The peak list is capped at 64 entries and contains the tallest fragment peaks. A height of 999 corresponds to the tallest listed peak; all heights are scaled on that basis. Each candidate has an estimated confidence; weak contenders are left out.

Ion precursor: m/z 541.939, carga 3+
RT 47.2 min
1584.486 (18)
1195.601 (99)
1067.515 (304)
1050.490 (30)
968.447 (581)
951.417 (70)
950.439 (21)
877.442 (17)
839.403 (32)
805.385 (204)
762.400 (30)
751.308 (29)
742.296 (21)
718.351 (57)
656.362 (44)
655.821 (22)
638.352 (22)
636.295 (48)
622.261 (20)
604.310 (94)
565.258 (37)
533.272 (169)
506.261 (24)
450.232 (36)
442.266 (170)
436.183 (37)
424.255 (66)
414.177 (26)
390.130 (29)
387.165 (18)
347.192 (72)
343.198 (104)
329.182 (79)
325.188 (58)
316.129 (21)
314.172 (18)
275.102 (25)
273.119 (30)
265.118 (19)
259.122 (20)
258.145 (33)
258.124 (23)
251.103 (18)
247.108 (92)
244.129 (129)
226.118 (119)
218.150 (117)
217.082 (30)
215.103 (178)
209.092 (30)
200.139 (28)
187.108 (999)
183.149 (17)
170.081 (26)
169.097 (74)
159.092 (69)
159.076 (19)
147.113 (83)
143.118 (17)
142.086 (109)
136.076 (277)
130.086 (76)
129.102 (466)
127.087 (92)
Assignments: y1-H2O 129.10 | y1-NH3 130.09 | immonium Y 136.08 | y1 147.11 | immonium W 159.09 | a2 187.11 | y2-H2O 200.14 | b2 215.10 | y2 218.15 | int DK 244.13 | int YS 251.10 | int AW 258.12 | int SNA 273.12 | b3 314.17 | int WE 316.13 | y3-H2O 329.18 | int VDK 343.20 | y3 347.19 | int AWE 387.17 | int YSNA 436.18 | int VVDK 442.27 | int DKVY 506.26 | y4 533.27 | y5 604.31 | b6-H2O 638.35 | y11^2 655.82 | b6 656.36 | y6 718.35 | y7 805.39 | y8-H2O 950.44 | y8-NH3 951.42 | y8 968.45 | y9-NH3 1050.49 | y9 1067.52 | y10 1195.60
Assignment: DVVDKVYSNAWEAK
Confidence: secure
Modified residues: none
Backbone bonds with an ion: 12 of 13
Protein: 2-hydroxyacyl-CoA dehydratase subunit D (fldB, A0A0B7GS50)

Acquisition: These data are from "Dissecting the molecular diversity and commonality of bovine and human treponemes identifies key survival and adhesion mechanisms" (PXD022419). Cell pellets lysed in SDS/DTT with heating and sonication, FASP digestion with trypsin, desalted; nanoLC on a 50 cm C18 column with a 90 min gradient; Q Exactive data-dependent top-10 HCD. Protease for the digest: trypsin. Data were collected on Q Exactive.